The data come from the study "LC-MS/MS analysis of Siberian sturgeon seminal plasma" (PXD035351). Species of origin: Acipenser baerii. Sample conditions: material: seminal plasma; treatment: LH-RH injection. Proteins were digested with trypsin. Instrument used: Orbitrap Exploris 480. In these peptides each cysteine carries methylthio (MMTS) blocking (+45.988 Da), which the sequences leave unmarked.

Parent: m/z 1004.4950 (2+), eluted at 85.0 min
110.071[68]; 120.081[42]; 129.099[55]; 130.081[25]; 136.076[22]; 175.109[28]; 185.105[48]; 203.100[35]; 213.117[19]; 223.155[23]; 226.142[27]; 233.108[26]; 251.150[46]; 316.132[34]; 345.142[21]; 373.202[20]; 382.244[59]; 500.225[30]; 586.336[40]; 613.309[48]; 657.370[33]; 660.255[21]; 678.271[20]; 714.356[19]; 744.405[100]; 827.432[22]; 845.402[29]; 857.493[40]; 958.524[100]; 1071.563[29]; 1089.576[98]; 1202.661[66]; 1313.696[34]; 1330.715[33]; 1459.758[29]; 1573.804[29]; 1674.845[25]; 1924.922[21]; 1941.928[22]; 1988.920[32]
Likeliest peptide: TTMTNEQLMTISAGFHLL
Certainty: confident, 99%
Elemental formula: C87H142N22O28S2; Monoisotopic mass: 2006.9805 Da; Bonds covered: 13 of 17; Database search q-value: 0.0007; Order not fixed by the main ion series: G14-F15, H16-L18
Labelled peaks: immonium H at 110.071, immonium F at 120.081, a2 at 175.109, b2 at 203.100, HL-CO internal at 223.155, HL internal at 251.150, b3-H2O at 316.132, TNE internal at 345.142, y3 at 382.244, y5 at 586.336, y6 at 657.370, b6-H2O at 660.255, b6 at 678.271, y7 at 744.405, y8 at 857.493, y9 at 958.524, y10-H2O at 1071.563, y10 at 1089.576, y11 at 1202.661, y12-NH3 at 1313.696, y12 at 1330.715, y13 at 1459.758, y14 at 1573.804, y15 at 1674.845